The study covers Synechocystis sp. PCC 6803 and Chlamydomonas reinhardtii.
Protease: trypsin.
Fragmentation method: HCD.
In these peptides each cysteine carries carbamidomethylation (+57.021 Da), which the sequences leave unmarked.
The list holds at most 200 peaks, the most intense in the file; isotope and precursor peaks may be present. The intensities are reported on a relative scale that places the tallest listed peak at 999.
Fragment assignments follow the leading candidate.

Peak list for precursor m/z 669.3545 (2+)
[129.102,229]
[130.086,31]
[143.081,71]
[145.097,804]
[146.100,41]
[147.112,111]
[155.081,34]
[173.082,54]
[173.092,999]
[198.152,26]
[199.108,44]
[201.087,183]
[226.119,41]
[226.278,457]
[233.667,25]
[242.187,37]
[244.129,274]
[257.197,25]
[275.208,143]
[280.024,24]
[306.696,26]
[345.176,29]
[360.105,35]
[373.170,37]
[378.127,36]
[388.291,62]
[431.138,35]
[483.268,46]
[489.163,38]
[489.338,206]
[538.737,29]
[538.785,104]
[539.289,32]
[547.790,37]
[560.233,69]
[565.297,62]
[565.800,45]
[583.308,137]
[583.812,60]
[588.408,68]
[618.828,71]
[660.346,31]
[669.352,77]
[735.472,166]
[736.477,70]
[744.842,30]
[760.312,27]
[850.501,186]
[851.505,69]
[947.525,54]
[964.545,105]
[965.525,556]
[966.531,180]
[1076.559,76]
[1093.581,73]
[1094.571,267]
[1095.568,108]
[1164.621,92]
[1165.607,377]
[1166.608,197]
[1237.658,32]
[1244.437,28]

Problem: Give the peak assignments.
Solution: 147.112 -> y1 +K; 275.208 -> y2 +K; 388.291 -> y3 +L; 489.338 -> y4 +T; 588.408 -> y5 +V; 735.472 -> y6 +F; 850.501 -> y7 +D; 965.525 -> y8 +N(+0.98); 483.268 -> y8 2+; 1094.571 -> y9 +E; 547.790 -> y9 2+; 1165.607 -> y10 +A; 583.308 -> y10 2+; 618.828 -> y11 2+ +A; 173.092 -> b2 +TA; 244.129 -> b3 +A; 373.170 -> b4 +E; 129.102 -> y1-H2O; 130.086 -> y1-NH3; 257.197 -> y2-H2O; 947.525 -> y8-H2O; 1076.559 -> y9-H2O; 538.785 -> y9-H2O 2+; 155.081 -> b2-H2O; 226.119 -> b3-H2O; 145.097 -> a2; 345.176 -> a4; 660.346 -> prec-H2O 2+; 669.352 -> prec 2+; 143.081 -> internal AA; 201.087 -> internal AE; 242.187 -> internal LK; 360.105 -> internal EN(+0.98)D; 378.127 -> internal N(+0.98)DF; 431.138 -> internal AEN(+0.98)D; 146.100 -> a2 isotope; 539.289 -> y9-H2O 2+ isotope; 583.812 -> y10 2+ isotope; 736.477 -> y6 isotope; 851.505 -> y7 isotope; 966.531 -> y8 isotope; 1095.568 -> y9 isotope; 1166.608 -> y10 isotope

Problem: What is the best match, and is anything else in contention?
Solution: TAAEN(+0.98)DFVTLKK
Chance of being right: 90%
Could also be: nothing close

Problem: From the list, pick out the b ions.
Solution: b2, b3 and b4.

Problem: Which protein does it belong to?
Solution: Keratin, type II cytoskeletal 2 epidermal (KRT2, P35908, Homo sapiens), residues 276 to 287.

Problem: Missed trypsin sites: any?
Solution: 1 skipped, after K11.